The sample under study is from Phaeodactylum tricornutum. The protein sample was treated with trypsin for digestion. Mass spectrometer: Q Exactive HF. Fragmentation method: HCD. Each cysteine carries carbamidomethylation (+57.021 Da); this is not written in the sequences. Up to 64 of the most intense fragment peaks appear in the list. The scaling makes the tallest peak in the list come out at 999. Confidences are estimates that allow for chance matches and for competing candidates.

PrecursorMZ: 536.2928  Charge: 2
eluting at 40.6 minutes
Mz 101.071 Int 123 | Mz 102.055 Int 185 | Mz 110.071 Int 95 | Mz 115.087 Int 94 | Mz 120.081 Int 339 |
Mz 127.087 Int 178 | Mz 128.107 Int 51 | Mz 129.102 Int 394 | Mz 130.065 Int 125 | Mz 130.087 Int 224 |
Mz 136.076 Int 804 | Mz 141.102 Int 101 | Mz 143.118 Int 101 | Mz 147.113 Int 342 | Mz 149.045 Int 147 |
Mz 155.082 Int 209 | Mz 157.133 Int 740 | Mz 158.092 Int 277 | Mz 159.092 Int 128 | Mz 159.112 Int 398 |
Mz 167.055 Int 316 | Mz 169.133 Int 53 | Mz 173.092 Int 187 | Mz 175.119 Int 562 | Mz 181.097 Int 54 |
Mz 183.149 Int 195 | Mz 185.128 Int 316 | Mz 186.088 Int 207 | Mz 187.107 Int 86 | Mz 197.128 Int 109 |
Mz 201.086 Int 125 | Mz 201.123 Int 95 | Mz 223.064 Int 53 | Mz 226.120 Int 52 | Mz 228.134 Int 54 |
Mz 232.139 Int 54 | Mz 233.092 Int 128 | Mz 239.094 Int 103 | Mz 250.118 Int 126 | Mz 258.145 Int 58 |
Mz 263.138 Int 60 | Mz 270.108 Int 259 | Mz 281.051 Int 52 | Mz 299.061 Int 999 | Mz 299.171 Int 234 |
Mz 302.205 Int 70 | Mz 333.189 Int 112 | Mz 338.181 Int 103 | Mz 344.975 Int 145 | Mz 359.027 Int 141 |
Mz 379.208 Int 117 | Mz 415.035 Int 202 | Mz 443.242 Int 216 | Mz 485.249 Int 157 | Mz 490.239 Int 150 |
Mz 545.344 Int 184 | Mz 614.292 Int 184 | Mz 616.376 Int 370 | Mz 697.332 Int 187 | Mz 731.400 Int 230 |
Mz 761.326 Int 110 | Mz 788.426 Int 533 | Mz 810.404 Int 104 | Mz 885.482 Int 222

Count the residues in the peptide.
11 amino acid residues.

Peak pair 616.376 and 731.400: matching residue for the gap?
The separation is 115.024, consistent with aspartate (D) at residue mass 115.027.

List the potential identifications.
1) SVPGDAGSLLR (near certain)

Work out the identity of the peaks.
[(175.119, "y1"), (545.344, "y5"), (616.376, "y6"), (731.400, "y7"), (788.426, "y8"), (885.482, "y9"), (443.242, "y9(2+)"), (187.107, "b2"), (158.092, "y1-NH3"), (159.112, "a2"), (258.145, "int GSL"), (270.108, "int PGD")]

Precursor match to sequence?
Taking 536.2933 as the calculated m/z, the error equals -0.9 ppm.